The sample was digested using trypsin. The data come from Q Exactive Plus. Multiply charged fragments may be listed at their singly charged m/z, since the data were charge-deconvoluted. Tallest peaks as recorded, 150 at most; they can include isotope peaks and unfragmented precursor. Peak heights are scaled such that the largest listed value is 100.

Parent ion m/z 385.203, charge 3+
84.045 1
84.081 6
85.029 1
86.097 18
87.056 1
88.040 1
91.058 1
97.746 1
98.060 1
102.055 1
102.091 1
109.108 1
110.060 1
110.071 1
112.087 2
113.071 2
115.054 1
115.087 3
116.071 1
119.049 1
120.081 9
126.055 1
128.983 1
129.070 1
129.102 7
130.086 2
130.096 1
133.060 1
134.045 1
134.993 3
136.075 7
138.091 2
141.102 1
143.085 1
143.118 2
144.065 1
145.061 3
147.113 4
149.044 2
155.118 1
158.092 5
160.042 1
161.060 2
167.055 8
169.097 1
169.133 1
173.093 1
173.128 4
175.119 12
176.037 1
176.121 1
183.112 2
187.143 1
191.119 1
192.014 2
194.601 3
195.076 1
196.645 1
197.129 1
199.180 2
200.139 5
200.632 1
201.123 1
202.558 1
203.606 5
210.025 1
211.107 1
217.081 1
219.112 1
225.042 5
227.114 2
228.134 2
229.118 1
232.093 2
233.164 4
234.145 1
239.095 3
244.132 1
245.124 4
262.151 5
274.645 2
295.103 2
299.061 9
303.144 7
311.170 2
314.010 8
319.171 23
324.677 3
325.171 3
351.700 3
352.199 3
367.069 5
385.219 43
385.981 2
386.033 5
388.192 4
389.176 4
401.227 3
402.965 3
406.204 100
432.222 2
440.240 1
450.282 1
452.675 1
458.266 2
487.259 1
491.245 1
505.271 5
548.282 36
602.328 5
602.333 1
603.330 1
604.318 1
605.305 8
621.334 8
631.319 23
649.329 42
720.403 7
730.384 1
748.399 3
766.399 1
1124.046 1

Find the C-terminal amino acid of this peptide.
That is arginine (R).

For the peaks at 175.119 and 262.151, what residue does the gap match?
Taking the difference yields 87.032, in agreement with serine (S), residue mass 87.032.

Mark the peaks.
175.119 is y(1); 262.151 is y(2); 319.171 is y(3); 406.204 is y(4); 203.606 is y(4)^2; 505.271 is y(5); 548.282 is b(4); 274.645 is b(4)^2; 649.329 is b(5); 325.171 is b(5)^2; 748.399 is b(6); 158.092 is y(1)-NH3; 245.124 is y(2)-NH3; 388.192 is y(4)-H2O; 389.176 is y(4)-NH3; 194.601 is y(4)-H2O^2; 487.259 is y(5)-H2O; 244.132 is y(5)-H2O^2; 303.144 is b(2)-NH3; 631.319 is b(5)-H2O; 730.384 is b(6)-H2O; 621.334 is a(5); 720.403 is a(6); 145.061 is SG internal; 173.128 is TV-CO internal; 183.112 is TV-H2O internal; 201.123 is TV internal; 217.081 is DT internal; 229.118 is ID internal; 232.093 is SGS internal; 385.219 is RID internal; 86.097 is immonium L/I; 88.040 is immonium D; 112.087 is immonium R-NH3; 136.075 is immonium Y; 176.121 is y(1)+i

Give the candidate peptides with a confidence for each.
#1 YRIDTVSGSR (0.99)

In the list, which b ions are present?
b4, b5 and b6.

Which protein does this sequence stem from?
Galactose binding lectin domain-containing protein (SAMN05444388_1275, A0A1M5WA12), residues 147 to 156.

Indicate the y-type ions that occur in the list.
y1, y2, y3, y4 and y5.

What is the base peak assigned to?
The identity of the m/z 406.204 peak is y(4): the last 4 residues (SGSR), charge 1+.